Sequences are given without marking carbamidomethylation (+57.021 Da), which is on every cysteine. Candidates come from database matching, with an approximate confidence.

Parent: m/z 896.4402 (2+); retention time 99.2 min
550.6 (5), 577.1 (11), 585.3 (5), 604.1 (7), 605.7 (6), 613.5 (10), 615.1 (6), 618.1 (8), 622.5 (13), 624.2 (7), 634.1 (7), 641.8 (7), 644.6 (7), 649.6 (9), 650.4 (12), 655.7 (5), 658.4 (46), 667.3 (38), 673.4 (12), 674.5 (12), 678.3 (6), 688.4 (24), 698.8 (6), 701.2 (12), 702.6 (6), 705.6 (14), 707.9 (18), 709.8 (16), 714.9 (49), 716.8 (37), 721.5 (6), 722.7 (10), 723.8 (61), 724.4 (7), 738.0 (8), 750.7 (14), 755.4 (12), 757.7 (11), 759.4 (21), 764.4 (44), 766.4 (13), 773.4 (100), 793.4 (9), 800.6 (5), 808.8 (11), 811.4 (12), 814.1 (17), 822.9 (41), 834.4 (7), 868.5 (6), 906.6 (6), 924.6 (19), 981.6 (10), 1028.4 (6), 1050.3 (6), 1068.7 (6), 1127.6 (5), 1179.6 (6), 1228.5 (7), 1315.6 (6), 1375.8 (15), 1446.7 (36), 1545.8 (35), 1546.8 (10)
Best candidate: LSFAGHPTIGSCFAVVE
Match probability: 99%
Runners-up: none
Modified residues: only the fixed ones
Elemental formula: C81H122N20O24S
Theoretical neutral mass: 1790.8662 Da
Precursor error: -0.2 ppm
Matched intensity: 43%
Species: Schizosaccharomyces pombe
Order not fixed by the main ion series: L1-H6, P7-I9, G10-S11
Marked peaks:
| m/z | ion |
|---|---|
| 724.4 | y6 |
| 868.5 | y8 |
| 1179.6 | y11 |
| 613.5 | b6 |
| 924.6 | b9 |
| 1068.7 | b11 |
| 1228.5 | b12 |
| 1375.8 | b13 |
| 688.4 | b13 2+ |
| 1446.7 | b14 |
| 723.8 | b14 2+ |
| 1545.8 | b15 |
| 773.4 | b15 2+ |
| 822.9 | b16 2+ |
| 678.3 | y13-H2O 2+ |
| 906.6 | b9-H2O |
| 585.3 | a6 |
| 793.4 | y7-H2O or b8-H2O |
| 811.4 | y7 or b8 |
| 981.6 | y9 or b10 |
| 1546.8 | b15 M+1 |

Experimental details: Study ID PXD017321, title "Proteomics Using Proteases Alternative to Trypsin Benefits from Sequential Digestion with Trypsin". The sample was sourced from Schizosaccharomyces pombe OY26. The study compares proteases alternative to trypsin (elastase, AspN, GluC, chymotrypsin, proteinase K), alone or in sequential digestion with trypsin, for protein identification and sequence coverage in fission yeast whole cell lysates. The runs deposited here are replicate digests of one lysate with AspN or GluC. Experimental condition: strain: oy26; material: whole cell lysate; extract: in-gel digest with GluC. The digestion used Glu-C. Setup: LTQ Orbitrap Elite, CID. Fragments were measured at unit resolution, so match them within 0.5 m/z.